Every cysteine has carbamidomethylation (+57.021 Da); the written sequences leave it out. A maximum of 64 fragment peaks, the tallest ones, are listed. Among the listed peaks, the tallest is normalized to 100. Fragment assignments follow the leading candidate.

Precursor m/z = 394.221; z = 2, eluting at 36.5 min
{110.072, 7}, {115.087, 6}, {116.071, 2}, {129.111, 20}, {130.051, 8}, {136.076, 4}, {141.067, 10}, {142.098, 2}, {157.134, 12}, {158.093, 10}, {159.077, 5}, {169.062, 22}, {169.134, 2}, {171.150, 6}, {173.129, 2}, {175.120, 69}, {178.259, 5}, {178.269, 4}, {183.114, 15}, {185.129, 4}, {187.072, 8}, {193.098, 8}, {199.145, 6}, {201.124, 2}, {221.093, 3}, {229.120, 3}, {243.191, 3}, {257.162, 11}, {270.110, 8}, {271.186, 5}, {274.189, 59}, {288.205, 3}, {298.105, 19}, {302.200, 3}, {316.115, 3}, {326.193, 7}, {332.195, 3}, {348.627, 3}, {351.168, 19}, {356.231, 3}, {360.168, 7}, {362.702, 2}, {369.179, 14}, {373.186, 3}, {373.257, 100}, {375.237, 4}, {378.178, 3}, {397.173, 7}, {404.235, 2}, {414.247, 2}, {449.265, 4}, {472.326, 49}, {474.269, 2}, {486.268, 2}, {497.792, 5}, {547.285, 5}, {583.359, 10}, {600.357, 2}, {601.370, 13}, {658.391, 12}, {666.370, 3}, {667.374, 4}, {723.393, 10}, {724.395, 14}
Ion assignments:
175.120	y1 +R
274.189	y2 +V
373.257	y3 +V
472.326	y4 +V
601.370	y5 +E
658.391	y6 +G
187.072	b2 +EG
316.115	b3 +E
158.093	y1-17
257.162	y2-17
356.231	y3-17
583.359	y5-18
169.062	b2-18
298.105	b3-18
397.173	b4-18
159.077	a2
171.150	VV-28 internal
199.145	VV internal
201.124	EV-28 internal
229.120	EV internal
Match: EGEVVVR, 0.99
Modified residues: none | Calculated mass: 786.4236 Da | Intensity explained: 62% | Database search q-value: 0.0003 | Protein's organism: Rhizobium etli | Observed mass: 786.427 Da | Residues whose order the peaks leave open: none

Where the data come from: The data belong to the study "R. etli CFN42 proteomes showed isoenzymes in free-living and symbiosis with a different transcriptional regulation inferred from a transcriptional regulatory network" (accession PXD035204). Taxonomy: Rhizobium etli CFN 42. Sample details: strain: CFN42; material: bacteroids from root nodules; setting: symbiosis with Phaseolus vulgaris; time: 18 days post-inoculation. Proteins were digested with trypsin. Acquisition: HCD on LTQ.